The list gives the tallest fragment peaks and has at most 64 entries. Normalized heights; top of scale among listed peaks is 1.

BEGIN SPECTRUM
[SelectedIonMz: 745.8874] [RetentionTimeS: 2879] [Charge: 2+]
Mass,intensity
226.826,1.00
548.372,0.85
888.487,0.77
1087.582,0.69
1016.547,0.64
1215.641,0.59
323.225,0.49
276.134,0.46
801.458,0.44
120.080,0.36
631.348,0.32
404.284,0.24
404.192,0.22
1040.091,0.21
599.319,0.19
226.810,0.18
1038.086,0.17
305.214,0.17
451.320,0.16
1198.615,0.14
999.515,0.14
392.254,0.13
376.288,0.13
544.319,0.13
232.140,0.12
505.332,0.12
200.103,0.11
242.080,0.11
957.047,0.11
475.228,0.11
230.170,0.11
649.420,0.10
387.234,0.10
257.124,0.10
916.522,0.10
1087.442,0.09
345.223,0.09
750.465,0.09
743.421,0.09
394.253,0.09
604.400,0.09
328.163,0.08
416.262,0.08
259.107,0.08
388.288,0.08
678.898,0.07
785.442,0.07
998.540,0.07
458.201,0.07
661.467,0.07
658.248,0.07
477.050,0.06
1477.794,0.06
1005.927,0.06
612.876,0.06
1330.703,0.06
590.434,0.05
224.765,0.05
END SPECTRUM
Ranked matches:
- FQQAQSGLSQALGR | 99%
Modifications: none
Chemical formula: C63H103N21O21
Precursor error: -2.3 ppm
Intensity explained: 51%
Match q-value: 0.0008
Protein match: Probable lipoprotein (lemA, Q6MNN7)
Location: 95-108
Taxon: Bdellovibrio bacteriovorus
Observed mass: 1489.760 Da
Ion assignments:
y2 232.140
y3 345.223
y4 416.262
y5 544.319
y6 631.348
y8 801.458
y9 888.487
y10 1016.547
y11 1087.582
y12 1215.641
b2 276.134
b3 404.192
b4 475.228
y10-H2O 998.540
y10-NH3 999.515
y12-NH3 1198.615
y12-H2O^2 599.319
b2-NH3 259.107
b4-NH3 458.201
internal-QA 200.103
internal-QQ 257.124
internal-QQA 328.163
imm. F 120.080

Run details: The digestion used trypsin. Instrument = Orbitrap Fusion Lumos.